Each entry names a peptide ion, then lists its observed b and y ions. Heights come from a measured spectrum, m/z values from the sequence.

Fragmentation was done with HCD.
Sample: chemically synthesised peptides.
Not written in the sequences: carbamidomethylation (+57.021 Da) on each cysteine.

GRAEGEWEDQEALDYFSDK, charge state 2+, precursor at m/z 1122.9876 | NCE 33
{262.140, 469} [y2]; {349.172, 498} [y3]; {414.210, 282} [b4]; {496.240, 534} [y4];
{600.274, 258} [b6]; {659.304, 306} [y5]; {887.415, 343} [y7]; {915.396, 365} [b8];
{1030.422, 460} [b9]; {1586.672, 999} [b14]

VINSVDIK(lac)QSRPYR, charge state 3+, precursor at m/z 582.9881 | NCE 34
{175.119, 172} [y1]; {213.160, 102} [b2]; {296.172, 21} [y4^2]; {327.203, 25} [b3];
{435.235, 70} [y3]; {503.775, 23} [y7^2]; {560.317, 308} [y8^2]; {617.831, 203} [y9^2];
{667.365, 118} [y10^2]; {678.368, 17} [y5]; {710.881, 325} [y11^2]; {767.902, 999} [y12^2];
{806.427, 34} [y6]; {824.444, 132} [y13^2]; {1333.722, 12} [y10]

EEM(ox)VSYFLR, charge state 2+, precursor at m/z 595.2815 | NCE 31
{175.119, 624} [y1]; {259.092, 92} [b2]; {288.203, 120} [y2]; {406.128, 167} [b3];
{435.271, 154} [y3]; {466.239, 58} [y7^2]; {598.335, 142} [y4]; {685.367, 999} [y5];
{784.435, 271} [y6]; {902.360, 31} [b7]

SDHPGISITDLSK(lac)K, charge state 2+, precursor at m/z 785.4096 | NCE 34
{147.113, 239} [y1]; {340.125, 776} [b3]; {347.229, 177} [y2]; {434.261, 240} [y3];
{482.271, 106} [y8^2]; {494.199, 105} [b5]; {547.345, 212} [y4]; {607.283, 109} [b6];
{615.851, 164} [y11^2]; {662.372, 99} [y5]; {694.315, 50} [b7]; {763.420, 207} [y6];
{876.504, 67} [y7]; {908.447, 34} [b9]; {963.536, 248} [y8]; {1023.474, 165} [b10];
{1076.620, 71} [y9]; {1133.641, 214} [y10]; {1136.558, 100} [b11]; {1223.590, 97} [b12];
{1230.694, 999} [y11]